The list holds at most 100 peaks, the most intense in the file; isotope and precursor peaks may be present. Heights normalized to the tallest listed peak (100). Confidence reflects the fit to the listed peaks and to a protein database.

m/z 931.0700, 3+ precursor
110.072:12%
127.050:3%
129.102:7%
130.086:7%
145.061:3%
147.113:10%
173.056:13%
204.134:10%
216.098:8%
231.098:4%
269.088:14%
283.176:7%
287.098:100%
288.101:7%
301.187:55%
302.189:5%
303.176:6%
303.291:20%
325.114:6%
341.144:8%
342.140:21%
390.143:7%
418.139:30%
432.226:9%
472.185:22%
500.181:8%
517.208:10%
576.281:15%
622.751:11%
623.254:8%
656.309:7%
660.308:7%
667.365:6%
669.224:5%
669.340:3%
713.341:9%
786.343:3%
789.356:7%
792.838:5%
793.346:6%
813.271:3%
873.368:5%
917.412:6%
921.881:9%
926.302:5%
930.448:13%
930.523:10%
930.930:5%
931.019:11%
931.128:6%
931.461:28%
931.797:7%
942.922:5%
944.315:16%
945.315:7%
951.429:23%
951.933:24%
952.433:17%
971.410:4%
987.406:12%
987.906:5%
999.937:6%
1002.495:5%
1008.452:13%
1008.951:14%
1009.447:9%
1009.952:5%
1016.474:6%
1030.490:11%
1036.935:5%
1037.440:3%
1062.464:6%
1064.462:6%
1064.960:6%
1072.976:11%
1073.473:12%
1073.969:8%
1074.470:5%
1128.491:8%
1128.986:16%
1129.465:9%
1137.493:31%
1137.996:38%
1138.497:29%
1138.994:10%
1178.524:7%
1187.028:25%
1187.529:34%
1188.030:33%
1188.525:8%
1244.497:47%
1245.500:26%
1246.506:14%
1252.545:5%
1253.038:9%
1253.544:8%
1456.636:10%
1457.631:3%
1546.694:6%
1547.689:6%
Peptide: DGNMVEENPYRQLPC[Carbamidomethyl]NC[Carbamidomethyl]HGSMPGK via the M+1 peak - good, 90%
Modifications: carbamidomethylation on C15 and carbamidomethylation on C17
Formula: C113H176N36O39S4
Monoisotopic mass: 2789.1778 Da
Backbone bonds with an ion: 16 of 23
From protein: tRNA (guanine(27)-N(2))-dimethyltransferase (TRMT1L, Q7Z2T5)
Location: 499-522
Measured neutral mass: 2790.188 Da (M+1 peak)
Order taken from the database: D1-G2, P9-L13, P14-C15, G19-S20
Ions assigned:
147.113: y1
204.134: y2
301.187: y3
432.226: y4
576.281: y6
713.341: y7
873.368: y8
987.406: y9
1244.497: y11
622.751: y11^2
951.429: y16^2
1008.452: y17^2
1072.976: y18^2
1137.493: y19^2
1187.028: y20^2
1252.545: y21^2
173.056: b2
287.098: b3
418.139: b4
517.208: b5
1546.694: b13
129.102: y1-H2O
130.086: y1-NH3
283.176: y3-H2O
942.922: y16-NH3^2
999.937: y17-NH3^2
1064.462: y18-NH3^2
1128.491: y19-H2O^2
1128.986: y19-NH3^2
1178.524: y20-NH3^2
269.088: b3-H2O
500.181: b5-NH3
145.061: a2
390.143: a4
341.144: int. ENP
669.224: int. PC[Carbamidomethyl]NC[Carbamidomethyl]H
110.072: immonium H
288.101: b3 iso1
302.189: y3 iso1
623.254: y11^2 iso1
951.933: y16^2 iso1
952.433: y16^2 iso2
1008.951: y17^2 iso1
1009.447: y17^2 iso2
1009.952: y17^2 iso3
1064.960: y18-NH3^2 iso1
1073.473: y18^2 iso1
1073.969: y18^2 iso2
1074.470: y18^2 iso3
1137.996: y19^2 iso1
1138.497: y19^2 iso2
1138.994: y19^2 iso3
1187.529: y20^2 iso1
1188.030: y20^2 iso2
1188.525: y20^2 iso3
1245.500: y11 iso1
1246.506: y11 iso2
1253.038: y21^2 iso1
1253.544: y21^2 iso2
1547.689: b13 iso1

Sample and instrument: Sample species: Homo sapiens. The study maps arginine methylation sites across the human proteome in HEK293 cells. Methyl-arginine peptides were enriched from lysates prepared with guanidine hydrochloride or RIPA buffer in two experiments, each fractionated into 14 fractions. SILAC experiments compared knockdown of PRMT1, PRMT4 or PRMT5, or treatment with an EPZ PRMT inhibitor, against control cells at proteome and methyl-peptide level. Experimental condition: strain: HEK293; material: cells; extract: total proteome; method: SILAC labelling; fraction: 09. Digest: trypsin. Fragmented using HCD.